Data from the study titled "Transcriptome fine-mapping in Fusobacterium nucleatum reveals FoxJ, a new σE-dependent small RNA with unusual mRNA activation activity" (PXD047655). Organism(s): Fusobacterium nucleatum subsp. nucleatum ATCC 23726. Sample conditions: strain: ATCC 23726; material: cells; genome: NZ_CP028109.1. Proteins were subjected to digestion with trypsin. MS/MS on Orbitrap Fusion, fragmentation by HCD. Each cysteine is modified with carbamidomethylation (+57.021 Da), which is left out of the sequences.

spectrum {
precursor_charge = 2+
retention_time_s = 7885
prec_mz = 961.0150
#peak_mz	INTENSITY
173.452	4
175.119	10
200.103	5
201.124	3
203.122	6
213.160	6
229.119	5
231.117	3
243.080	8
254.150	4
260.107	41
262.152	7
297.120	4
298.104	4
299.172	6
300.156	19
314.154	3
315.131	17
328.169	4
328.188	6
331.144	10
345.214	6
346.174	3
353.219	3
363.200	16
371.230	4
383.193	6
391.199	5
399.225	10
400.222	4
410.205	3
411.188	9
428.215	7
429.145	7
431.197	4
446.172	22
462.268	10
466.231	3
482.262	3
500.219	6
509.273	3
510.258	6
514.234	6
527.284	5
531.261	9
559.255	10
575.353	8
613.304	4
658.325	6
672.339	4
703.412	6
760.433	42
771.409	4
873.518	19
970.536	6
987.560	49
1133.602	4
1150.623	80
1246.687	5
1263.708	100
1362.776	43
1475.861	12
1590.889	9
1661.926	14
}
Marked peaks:
| m/z | ion |
|---|---|
| 175.12 | y1 +R |
| 262.15 | y2 +S |
| 363.20 | y3 +T |
| 462.27 | y4 +V |
| 575.35 | y5 +L |
| 703.41 | y6 +Q |
| 760.43 | y7 +G |
| 873.52 | y8 +I |
| 987.56 | y9 +N |
| 1150.62 | y10 +Y |
| 1263.71 | y11 +L |
| 1362.78 | y12 +V |
| 1475.86 | y13 +L |
| 1590.89 | y14 +D |
| 1661.93 | y15 +A |
| 260.11 | b2 +MQ |
| 331.14 | b3 +A |
| 446.17 | b4 +D |
| 559.26 | b5 +L |
| 658.33 | b6 +V |
| 771.41 | b7 +L |
| 346.17 | y3-NH3 |
| 970.54 | y9-NH3 |
| 1133.60 | y10-NH3 |
| 1246.69 | y11-NH3 |
| 243.08 | b2-NH3 |
| 429.15 | b4-NH3 |
| 531.26 | a5 |
| 200.10 | int QA |
| 201.12 | int VT |
| 213.16 | int LV |
| 229.12 | int DL |
| 299.17 | int IGQ |
| 300.16 | int ADL |
| 315.13 | int QAD |
| 328.19 | int DLV |
| 391.20 | int LYN |
| 399.23 | int ADLV |
| 428.22 | int QADL |
Best match: MQADLVLYNIGQLVTSR
Match probability: 0.99
Could also be: none close
Modifications: none; Molecular formula: C84H141N23O26S; Monoisotopic mass: 1920.0139 Da; Precursor error: +0.8 ppm; Intensity explained: 85%; Backbone bonds with an ion: 15 of 16; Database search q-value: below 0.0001; From protein: Imidazolonepropionase (hutI, Q8RFG1); Location: 1-17; Taxon: Fusobacterium nucleatum